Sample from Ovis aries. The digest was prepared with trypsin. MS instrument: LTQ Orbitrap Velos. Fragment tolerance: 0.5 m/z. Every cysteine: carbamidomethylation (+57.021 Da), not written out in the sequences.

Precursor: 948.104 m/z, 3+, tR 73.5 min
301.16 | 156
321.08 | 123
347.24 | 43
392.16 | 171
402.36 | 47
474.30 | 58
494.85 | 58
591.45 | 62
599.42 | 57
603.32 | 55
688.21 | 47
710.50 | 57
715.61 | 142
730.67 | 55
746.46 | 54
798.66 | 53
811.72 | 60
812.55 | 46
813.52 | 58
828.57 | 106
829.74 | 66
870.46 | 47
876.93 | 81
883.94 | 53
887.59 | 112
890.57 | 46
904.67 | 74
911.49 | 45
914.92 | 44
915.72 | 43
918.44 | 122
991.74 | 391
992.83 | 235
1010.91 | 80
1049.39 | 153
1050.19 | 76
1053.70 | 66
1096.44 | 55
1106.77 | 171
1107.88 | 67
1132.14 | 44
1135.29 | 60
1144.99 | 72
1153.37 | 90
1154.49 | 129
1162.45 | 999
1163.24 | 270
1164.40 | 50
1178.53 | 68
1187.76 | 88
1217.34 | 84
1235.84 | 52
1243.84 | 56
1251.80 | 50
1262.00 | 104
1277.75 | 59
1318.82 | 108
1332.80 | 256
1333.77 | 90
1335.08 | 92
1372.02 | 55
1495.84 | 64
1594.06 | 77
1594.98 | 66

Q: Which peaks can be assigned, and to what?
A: 402.36: y3 +LNR, 715.61: y6 +SLI, 828.57: y7 +L, 991.74: y8 +Y, 1106.77: y9 +D, 1235.84: y10 +E, 1594.06: y13 +PCT, 1049.39: y17++, 1162.45: y19++ +PE, 1262.00: y21++ +AK, 321.08: b2 +CC, 392.16: b3 +A, 746.46: b6 +KPE, 1277.75: b21++, 1335.08: b22++ +N, 811.72: y7-NH3, 1153.37: y19-H2O++, 1217.34: y20-H2O++, 1332.80: y22-H2O++, 599.42: b5-H2O, 829.74: y7 isotope, 992.83: y8 isotope, 1107.88: y9 isotope, 1594.98: y13 isotope

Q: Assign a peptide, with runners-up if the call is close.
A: CCAKPESERMPCTEDYLSLILNR
Probability: 99%
Also possible: none in contention

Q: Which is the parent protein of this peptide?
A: Albumin (ALB, P14639), residues 460 to 482 (not unique: other genes encoding it, 1).

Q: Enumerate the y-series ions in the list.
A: y3, y6, y7, y8, y9, y10, y13, y17, y19 and y21.